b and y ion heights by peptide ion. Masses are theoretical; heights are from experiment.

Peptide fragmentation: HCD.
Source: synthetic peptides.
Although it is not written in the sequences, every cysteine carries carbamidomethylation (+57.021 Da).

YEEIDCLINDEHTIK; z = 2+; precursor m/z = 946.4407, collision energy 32
```
147.113|20 y1
293.113|100 b2
361.245|9 y3
422.156|81 b3
498.303|12 y4
535.240|7 b4
627.346|11 y5
742.373|10 y6
856.416|44 y7
969.500|46 y8
1082.584|11 y9
1242.615|9 y10
1357.642|42 y11
1470.726|11 y12
```

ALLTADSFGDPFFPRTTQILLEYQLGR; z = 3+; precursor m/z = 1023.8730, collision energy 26
```
175.119|2 y1
185.128|49 b2
232.140|2 y2
298.213|28 b3
345.224|2 y3
383.198|1 y6(2+)
399.260|23 b4
470.297|9 b5
473.283|2 y4
496.282|1 y8(2+)
585.324|8 b6
636.346|8 y5
672.356|6 b7
765.389|6 y6
795.952|1 y13(2+)
819.425|3 b8
844.478|36 y14(2+)
876.446|2 b9
878.473|7 y7
918.012|8 y15(2+)
919.460|2 b17(2+)
983.489|1 b18(2+)
991.547|7 y16(2+)
1040.073|100 y17(2+)
1097.586|9 y18(2+)
1104.641|2 y9
1126.097|35 y19(2+)
1199.631|19 y20(2+)
1232.700|1 y10
1235.594|1 b12
1243.147|22 y21(2+)
1300.661|29 y22(2+)
1333.747|1 y11
1336.179|24 y23(2+)
1382.663|1 b13
1386.703|23 y24(2+)
1443.245|5 y25(2+)
```

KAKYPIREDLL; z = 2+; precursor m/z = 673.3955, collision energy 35
```
132.102|4 y1
200.139|22 b2
245.186|1 y2
328.234|10 b3
428.250|4 y7(2+)
491.298|6 b4
493.793|1 b8(2+)
551.306|9 b9(2+)
573.830|4 y9(2+)
607.848|3 b10(2+)
609.348|1 y10(2+)
645.357|6 y5
758.441|3 y6
855.493|100 y7
1018.557|43 y8
1101.605|2 b9
1146.652|19 y9
1217.689|22 y10
```

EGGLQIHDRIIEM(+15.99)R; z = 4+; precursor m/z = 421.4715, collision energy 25
```
175.119|6 y1
187.071|9 b2
322.154|7 y2
362.522|13 y8(3+)
400.217|42 y9(3+)
442.903|62 y10(3+)
451.197|6 y3
474.750|22 y7(2+)
480.598|47 y11(3+)
499.605|100 y12(3+)
518.612|93 y13(3+)
543.280|56 y8(2+)
564.281|2 y4
599.822|47 y9(2+)
663.851|38 y10(2+)
```

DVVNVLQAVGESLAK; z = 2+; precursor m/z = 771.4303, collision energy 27
```
147.113|4 y1
215.103|37 b2
218.150|7 y2
314.171|19 b3
331.234|3 y3
418.266|13 y4
428.214|41 b4
451.751|1 y9(2+)
508.293|3 y10(2+)
527.282|46 b5
547.309|6 y5
557.827|1 y11(2+)
604.330|44 y6
614.848|3 y12(2+)
640.366|10 b6
664.383|8 y13(2+)
703.398|27 y7
768.425|5 b7
774.436|43 y8
839.462|12 b8
902.494|52 y9
938.531|7 b9
995.552|2 b10
1015.578|100 y10
1114.647|20 y11
1124.595|2 b11
1228.690|35 y12
1327.758|6 y13
1395.748|1 b14
```

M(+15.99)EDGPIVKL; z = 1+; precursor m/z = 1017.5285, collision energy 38
```
260.197|100 y2
277.085|55 b2
359.265|44 y3
392.112|48 b3
449.134|68 b4
546.186|12 b5
569.402|14 y5
626.424|28 y6
659.271|13 b6
741.451|15 y7
870.493|11 y8
```

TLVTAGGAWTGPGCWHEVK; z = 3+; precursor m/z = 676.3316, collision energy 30
```
147.113|11 y1
215.139|100 b2
246.181|12 y2
314.207|8 b3
375.224|7 y3
415.255|2 b4
506.737|10 y8(2+)
512.283|11 y4
535.248|8 y9(2+)
585.772|11 y10(2+)
678.811|12 y11(2+)
698.362|8 y5
714.330|5 y12(2+)
742.841|4 y13(2+)
771.351|18 y14(2+)
806.870|17 y15(2+)
857.394|32 y16(2+)
858.393|12 y6
906.928|19 y17(2+)
915.414|6 y7
1012.467|31 y8
1069.488|49 y9
1170.536|37 y10
1356.615|13 y11
```

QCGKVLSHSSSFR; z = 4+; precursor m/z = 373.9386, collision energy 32
```
175.119|28 y1
322.187|8 y2
360.675|39 y6(2+)
402.219|2 y11(3+)
404.191|32 y7(2+)
409.219|17 y3
460.733|16 y8(2+)
496.251|38 y4
510.267|8 y9(2+)
583.283|100 y5
720.342|11 y6
807.374|19 y7
920.458|7 y8
```